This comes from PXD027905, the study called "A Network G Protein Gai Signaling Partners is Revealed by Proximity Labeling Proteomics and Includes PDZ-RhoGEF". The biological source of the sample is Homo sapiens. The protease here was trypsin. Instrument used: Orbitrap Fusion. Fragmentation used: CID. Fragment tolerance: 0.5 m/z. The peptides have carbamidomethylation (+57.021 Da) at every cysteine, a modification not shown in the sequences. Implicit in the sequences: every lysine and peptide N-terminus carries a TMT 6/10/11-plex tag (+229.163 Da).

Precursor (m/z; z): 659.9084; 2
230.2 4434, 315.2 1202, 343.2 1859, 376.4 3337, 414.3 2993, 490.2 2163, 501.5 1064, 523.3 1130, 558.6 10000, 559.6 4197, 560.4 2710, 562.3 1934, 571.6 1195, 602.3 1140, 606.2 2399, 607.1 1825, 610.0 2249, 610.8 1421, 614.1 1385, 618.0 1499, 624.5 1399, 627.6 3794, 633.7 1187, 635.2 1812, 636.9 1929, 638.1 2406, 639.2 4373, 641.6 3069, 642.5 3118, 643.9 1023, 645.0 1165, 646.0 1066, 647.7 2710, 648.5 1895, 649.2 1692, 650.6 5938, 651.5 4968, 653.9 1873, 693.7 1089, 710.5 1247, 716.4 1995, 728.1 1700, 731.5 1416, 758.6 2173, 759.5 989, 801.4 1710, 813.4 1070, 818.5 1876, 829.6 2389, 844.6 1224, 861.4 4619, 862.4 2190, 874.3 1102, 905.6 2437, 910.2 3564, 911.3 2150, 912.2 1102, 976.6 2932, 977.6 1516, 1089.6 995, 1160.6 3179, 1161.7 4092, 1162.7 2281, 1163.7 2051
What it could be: {"LASSQINK": "high, 99%"}
Matched intensity: 21%
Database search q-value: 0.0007
Protein: Autophagy-related protein 2 homolog A (ATG2A, Q2TAZ0)
Species: Homo sapiens
Neutral mass: 1317.802 Da
Order not fixed by the main ion series: none
Annotation: 376.4: y1; 490.2: y2; 731.5: y4; 818.5: y5; 905.6: y6; 976.6: y7; 343.2: b1; 414.3: b2; 501.5: b3; 716.4: b5; 829.6: b6; 650.6: prec-H2O++; 977.6: y7 iso1